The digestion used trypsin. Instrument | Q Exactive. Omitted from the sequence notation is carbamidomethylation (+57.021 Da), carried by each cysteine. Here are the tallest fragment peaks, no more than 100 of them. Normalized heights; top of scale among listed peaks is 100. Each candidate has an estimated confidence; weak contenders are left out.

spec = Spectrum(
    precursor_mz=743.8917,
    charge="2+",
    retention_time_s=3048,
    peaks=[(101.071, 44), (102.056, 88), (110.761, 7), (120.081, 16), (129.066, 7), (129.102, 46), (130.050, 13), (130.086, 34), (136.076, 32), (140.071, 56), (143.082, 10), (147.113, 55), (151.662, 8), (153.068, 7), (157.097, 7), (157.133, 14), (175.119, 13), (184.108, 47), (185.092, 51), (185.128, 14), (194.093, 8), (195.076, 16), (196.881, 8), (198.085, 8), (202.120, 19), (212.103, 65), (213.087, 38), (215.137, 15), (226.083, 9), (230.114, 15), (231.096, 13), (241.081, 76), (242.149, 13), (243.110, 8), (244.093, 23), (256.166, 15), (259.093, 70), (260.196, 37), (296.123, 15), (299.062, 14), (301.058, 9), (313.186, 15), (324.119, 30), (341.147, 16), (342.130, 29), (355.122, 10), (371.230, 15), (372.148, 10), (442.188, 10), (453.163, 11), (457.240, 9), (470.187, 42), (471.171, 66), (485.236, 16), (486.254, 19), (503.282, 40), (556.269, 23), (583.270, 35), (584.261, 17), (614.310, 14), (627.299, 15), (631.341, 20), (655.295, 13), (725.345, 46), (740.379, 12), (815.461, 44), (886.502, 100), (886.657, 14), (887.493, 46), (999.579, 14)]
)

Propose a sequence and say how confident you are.
QTEELAALQNEIK 0.99

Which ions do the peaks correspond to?
147.113 (y1) | 260.196 (y2) | 503.282 (y4) | 631.341 (y5) | 815.461 (y7) | 886.502 (y8) | 999.579 (y9) | 230.114 (b2) | 129.102 (y1-H2O) | 130.086 (y1-NH3) | 371.230 (y3-H2O) | 486.254 (y4-NH3) | 614.310 (y5-NH3) | 212.103 (b2-H2O) | 213.087 (b2-NH3) | 341.147 (b3-H2O) | 342.130 (b3-NH3) | 470.187 (b4-H2O) | 471.171 (b4-NH3) | 583.270 (b5-H2O) | 584.261 (b5-NH3) | 655.295 (b6-NH3) | 725.345 (b7-H2O) | 101.071 (a1) | 202.120 (a2) | 143.082 (int. AA) | 157.133 (int. LA-CO) | 185.128 (int. LA) | 226.083 (int. NE-H2O) | 231.096 (int. TE) | 241.081 (int. EE-H2O) | 242.149 (int. LQ) | 243.110 (int. QN) | 244.093 (int. NE) | 256.166 (int. LAA) | 259.093 (int. EE) | 313.186 (int. ALQ) | 372.148 (int. QNE) | 485.236 (int. LQNE) | 102.056 (imm(E))

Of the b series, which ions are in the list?
b2.

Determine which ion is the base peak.
The ion y8 gives the peak at m/z 886.502; it corresponds to the last 8 residues (AALQNEIK), charge 1+.

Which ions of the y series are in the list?
y1, y2, y4, y5, y7, y8 and y9.

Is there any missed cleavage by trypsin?
Missed cleavages: none.